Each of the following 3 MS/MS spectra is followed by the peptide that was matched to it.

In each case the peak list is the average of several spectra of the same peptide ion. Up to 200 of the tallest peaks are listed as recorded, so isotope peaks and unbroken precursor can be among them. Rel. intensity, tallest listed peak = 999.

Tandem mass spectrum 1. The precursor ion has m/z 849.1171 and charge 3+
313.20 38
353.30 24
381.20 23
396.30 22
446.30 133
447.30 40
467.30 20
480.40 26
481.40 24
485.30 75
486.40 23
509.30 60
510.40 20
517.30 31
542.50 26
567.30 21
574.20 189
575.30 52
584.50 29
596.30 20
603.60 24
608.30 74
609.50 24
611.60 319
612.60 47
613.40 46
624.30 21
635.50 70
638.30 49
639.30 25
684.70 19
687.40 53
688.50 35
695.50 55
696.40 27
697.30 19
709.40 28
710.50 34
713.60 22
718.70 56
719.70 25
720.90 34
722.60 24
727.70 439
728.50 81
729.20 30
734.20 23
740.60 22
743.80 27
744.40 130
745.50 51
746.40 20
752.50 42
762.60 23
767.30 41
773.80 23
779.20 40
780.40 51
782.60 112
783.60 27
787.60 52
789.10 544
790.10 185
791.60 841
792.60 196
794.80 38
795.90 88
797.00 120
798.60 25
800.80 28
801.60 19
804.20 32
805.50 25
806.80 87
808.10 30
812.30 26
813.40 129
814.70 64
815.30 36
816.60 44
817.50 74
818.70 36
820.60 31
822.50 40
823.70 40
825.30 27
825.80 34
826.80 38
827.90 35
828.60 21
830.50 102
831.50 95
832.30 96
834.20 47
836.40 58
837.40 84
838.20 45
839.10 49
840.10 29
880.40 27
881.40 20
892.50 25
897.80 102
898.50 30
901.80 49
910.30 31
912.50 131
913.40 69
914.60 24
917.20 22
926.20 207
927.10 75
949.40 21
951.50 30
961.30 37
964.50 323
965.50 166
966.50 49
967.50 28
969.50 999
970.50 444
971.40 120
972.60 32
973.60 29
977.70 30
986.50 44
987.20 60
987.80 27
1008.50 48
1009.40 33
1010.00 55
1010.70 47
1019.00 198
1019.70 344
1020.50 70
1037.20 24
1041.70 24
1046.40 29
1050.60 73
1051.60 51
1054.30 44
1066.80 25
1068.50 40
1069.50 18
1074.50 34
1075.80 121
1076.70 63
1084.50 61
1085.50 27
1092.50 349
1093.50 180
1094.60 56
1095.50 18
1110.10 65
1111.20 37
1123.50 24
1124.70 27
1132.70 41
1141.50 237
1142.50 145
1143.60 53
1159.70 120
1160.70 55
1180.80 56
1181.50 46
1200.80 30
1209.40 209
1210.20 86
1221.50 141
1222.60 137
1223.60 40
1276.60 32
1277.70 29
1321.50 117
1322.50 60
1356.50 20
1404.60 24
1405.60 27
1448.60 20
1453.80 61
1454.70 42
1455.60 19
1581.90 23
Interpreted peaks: 396.30 [b4], 446.30 [y4], 447.30 [y4 isotope], 509.30 [b5], 510.40 [b5 isotope], 517.30 [y5], 574.20 [y6], 575.30 [y6 isotope], 608.30 [b6], 687.40 [y7], 695.50 [b7], 696.40 [b7 isotope], 727.70 [y16^2], 744.40 [y8], 745.50 [y8 isotope], 752.50 [b8], 782.60 [y18-18^2], 789.10 [b17^2], 791.60 [y18^2], 897.80 [y20^2], 912.50 [y10], 913.40 [y10 isotope], 926.20 [y21^2], 951.50 [y11-18], 964.50 [b10], 965.50 [b10 isotope], 969.50 [y11], 970.50 [y11 isotope], 1019.00 [y23^2], 1075.80 [y24^2], 1084.50 [y12], 1085.50 [y12 isotope], 1092.50 [b12], 1093.50 [b12 isotope], 1141.50 [y13], 1209.40 [y27^2], 1276.60 [b14], 1277.70 [b14 isotope], 1453.80 [y16], 1454.70 [y16 isotope]
Candidate: KGPLIVSGPDGAPSKGDGPAGLGAPSSR (prob. 0.99)
Explained intensity: 49%
Protein's organism: Rattus norvegicus

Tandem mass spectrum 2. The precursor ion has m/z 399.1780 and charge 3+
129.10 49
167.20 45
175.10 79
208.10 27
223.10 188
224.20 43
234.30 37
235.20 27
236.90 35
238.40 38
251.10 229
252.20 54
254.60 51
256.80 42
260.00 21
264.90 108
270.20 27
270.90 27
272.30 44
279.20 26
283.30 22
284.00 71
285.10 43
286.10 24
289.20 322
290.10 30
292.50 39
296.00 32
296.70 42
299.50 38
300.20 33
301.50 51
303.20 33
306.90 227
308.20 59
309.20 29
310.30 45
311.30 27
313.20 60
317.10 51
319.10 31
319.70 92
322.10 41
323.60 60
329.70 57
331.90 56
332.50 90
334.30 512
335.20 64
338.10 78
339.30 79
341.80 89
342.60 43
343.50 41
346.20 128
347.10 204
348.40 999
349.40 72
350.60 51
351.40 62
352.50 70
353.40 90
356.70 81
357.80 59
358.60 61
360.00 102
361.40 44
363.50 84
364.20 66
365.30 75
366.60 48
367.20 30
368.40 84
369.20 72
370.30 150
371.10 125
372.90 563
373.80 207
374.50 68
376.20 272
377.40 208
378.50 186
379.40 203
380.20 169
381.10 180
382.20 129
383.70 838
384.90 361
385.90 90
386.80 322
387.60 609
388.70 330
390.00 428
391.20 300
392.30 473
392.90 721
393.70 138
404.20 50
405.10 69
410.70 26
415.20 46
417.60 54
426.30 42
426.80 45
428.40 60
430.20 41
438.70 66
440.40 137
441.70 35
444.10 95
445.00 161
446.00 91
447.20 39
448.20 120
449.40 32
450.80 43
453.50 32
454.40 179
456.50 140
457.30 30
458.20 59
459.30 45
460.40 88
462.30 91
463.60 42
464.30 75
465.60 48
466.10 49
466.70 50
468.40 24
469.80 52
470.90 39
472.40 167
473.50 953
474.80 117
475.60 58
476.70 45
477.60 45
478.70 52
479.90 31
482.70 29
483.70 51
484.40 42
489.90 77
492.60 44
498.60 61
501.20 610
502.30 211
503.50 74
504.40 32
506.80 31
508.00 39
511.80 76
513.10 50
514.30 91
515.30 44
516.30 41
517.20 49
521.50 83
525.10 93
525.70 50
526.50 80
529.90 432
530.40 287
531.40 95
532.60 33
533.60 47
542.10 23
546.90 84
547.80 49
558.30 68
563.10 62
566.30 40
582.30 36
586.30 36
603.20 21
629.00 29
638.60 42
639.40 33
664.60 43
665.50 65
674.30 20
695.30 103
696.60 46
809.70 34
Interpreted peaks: 175.10 [y1], 289.20 [y2], 334.30 [b3], 348.40 [b6^2], 448.20 [b4], 449.40 [b4 isotope], 454.40 [b8^2], 501.20 [y4], 502.30 [y4 isotope], 525.10 [y9^2], 695.30 [b6]
Candidate: M(+15.99)GENC(+57.02)SVLNR (prob. 0.85)
Explained intensity: 16%

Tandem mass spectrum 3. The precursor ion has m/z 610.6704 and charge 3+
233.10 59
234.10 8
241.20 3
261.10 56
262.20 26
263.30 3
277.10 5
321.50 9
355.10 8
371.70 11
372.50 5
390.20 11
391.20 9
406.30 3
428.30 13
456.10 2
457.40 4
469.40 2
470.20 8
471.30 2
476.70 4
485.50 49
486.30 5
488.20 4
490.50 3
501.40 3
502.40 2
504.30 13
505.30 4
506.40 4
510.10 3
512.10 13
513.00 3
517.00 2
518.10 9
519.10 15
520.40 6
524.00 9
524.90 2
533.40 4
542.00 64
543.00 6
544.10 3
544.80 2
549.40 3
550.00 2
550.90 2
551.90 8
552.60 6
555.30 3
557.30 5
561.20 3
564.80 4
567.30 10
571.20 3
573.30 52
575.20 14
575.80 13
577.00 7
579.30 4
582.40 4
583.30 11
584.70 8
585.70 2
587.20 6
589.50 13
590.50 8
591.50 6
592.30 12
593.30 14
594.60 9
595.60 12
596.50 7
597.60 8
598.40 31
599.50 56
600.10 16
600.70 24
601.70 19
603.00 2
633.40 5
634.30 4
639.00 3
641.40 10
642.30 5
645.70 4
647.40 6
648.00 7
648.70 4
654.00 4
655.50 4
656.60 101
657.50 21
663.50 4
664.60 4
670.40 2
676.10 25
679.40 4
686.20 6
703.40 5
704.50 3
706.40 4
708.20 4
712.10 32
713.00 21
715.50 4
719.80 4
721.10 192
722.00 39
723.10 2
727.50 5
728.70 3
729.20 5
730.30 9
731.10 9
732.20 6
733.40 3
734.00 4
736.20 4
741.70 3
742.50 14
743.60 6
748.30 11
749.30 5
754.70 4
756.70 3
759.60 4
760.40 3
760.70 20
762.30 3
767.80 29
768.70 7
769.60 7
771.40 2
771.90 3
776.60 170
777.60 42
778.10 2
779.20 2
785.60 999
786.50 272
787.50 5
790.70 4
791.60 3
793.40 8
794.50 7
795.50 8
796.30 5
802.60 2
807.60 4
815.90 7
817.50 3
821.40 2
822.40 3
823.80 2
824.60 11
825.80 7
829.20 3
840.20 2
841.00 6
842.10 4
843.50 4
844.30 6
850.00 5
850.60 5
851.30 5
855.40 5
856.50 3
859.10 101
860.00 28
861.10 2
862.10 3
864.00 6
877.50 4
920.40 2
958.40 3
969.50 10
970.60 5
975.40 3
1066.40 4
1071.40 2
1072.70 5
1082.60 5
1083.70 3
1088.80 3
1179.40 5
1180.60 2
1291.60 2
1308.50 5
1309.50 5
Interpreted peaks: 261.10 [y2], 485.50 [b10^2], 542.00 [b11^2], 573.30 [y16^3], 656.60 [b13^2], 712.10 [b14-18^2], 721.10 [b14^2], 776.60 [b15-18^2], 785.60 [b15^2], 859.10 [y16^2]
Candidate: LALQGKTGEALKTEENK (prob. 0.90)
Explained intensity: 53%

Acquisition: Species of origin: Rattus norvegicus. Fragmentation: CID. Low-resolution MS/MS; allow 0.5 m/z on fragment masses.